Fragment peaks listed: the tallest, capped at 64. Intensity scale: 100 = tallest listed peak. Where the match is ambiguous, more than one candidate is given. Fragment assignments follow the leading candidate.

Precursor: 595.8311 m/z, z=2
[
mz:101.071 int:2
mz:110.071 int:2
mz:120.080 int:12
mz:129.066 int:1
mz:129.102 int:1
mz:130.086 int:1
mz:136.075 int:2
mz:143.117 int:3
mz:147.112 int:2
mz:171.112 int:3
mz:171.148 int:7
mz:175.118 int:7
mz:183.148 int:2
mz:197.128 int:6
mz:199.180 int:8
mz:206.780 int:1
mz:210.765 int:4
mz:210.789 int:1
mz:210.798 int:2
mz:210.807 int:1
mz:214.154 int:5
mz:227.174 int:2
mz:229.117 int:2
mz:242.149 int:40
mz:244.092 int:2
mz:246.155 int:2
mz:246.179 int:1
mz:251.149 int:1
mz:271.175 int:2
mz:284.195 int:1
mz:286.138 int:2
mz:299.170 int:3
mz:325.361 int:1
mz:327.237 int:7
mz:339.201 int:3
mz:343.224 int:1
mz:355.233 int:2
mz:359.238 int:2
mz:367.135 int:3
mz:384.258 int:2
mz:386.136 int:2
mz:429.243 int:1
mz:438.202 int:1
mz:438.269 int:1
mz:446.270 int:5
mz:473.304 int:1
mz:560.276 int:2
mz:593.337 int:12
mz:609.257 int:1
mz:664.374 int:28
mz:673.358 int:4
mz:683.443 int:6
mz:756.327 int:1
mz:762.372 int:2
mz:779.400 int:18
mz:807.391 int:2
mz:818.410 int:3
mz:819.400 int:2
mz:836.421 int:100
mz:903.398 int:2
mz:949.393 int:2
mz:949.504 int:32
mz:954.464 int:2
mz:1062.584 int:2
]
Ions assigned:
- 175.118: y1
- 246.155: y2
- 359.238: y3
- 446.270: y4
- 593.337: y5
- 664.374: y6
- 779.400: y7
- 836.421: y8
- 949.504: y9
- 1062.584: y10
- 129.066: b2
- 242.149: b3
- 355.233: b4
- 429.243: y4-NH3
- 762.372: y7-NH3
- 818.410: y8-H2O
- 819.400: y8-NH3
- 101.071: a2
- 214.154: a3
- 327.237: a4
- 143.117: int GL-CO
- 171.112: int GL
- 199.180: int LI-CO
- 227.174: int LI
- 244.092: int GDA
- 284.195: int GLI
- 286.138: int IGD
- 120.080: Imm-F
Call: AGLIGDAFSLAR - firm, 99%
Molecular formula: C53H87N15O16; Theoretical neutral mass: 1189.6455 Da; Error: +1.8 ppm; Cleavages seen: 10 of 11; Protein: Aminopeptidase (LOC116295370, A0A6P8I2F1); Position in protein: 643-654; Measured neutral mass: 1189.648 Da

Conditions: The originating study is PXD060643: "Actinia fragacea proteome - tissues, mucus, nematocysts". Sample: Actinia fragacea. Sample details: extract: SDT buffer protein extract, trypsin digest. Protein cleavage by trypsin. Measured on Q Exactive HF.